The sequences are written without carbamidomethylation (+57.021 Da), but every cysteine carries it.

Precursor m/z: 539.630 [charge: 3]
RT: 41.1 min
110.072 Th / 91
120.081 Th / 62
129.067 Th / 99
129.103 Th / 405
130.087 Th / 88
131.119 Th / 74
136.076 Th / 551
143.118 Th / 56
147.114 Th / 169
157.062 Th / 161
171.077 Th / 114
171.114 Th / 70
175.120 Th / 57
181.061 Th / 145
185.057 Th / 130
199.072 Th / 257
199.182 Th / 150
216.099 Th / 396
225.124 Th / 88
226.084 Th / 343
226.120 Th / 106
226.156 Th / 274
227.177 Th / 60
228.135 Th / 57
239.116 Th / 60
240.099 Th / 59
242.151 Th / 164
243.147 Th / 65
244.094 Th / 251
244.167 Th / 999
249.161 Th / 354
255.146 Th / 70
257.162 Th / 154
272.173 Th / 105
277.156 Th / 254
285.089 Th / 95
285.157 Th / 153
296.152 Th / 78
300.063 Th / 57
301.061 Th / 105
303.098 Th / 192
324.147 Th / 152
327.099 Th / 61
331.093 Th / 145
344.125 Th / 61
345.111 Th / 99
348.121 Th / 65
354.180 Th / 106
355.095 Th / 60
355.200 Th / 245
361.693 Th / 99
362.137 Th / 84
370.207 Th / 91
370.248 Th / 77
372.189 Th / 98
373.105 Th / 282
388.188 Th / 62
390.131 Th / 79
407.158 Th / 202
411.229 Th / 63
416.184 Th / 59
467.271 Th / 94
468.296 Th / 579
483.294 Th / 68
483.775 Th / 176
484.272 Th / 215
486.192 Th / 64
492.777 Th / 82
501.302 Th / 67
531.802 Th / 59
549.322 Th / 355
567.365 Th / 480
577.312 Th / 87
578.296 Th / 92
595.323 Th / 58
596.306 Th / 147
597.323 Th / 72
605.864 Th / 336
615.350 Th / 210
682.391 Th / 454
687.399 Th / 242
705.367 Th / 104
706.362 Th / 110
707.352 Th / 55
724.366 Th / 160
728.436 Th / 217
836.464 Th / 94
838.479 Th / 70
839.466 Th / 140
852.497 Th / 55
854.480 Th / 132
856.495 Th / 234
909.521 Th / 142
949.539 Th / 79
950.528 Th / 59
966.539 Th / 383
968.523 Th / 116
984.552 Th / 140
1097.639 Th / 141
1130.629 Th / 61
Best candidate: NEYLLQQLNKEPK
How sure: high, 99%
Elemental formula: C72H117N19O23
Monoisotopic mass: 1615.8570 Da
Taxon: Homo sapiens
Precursor neutral mass: 1615.868 Da
Order taken from the database: N1-E2, K10-E11
Peaks accounted for:
mz,ion
147.114,y1
244.167,y2
501.302,y4
615.350,y5
728.436,y6
856.495,y7
984.552,y8
492.777,y8 2+
1097.639,y9
549.322,y9 2+
605.864,y10 2+
687.399,y11 2+
244.094,b2
407.158,b3
129.103,y1-H2O
130.087,y1-NH3
226.156,y2-H2O
355.200,y3-H2O
483.294,y4-H2O
242.151,y4-H2O 2+
838.479,y7-H2O
839.466,y7-NH3
966.539,y8-H2O
483.775,y8-H2O 2+
226.084,b2-H2O
390.131,b3-NH3
216.099,a2
199.182,internal-LL-CO
227.177,internal-LL
228.135,internal-LN
243.147,internal-NK
249.161,internal-YL-CO
277.156,internal-YL
354.180,internal-NKE-H2O
372.189,internal-NKE
136.076,immonium Y
484.272,y8-H2O 2+ iso1

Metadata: The sample under study is from Homo sapiens. Fragmentation was done with HCD.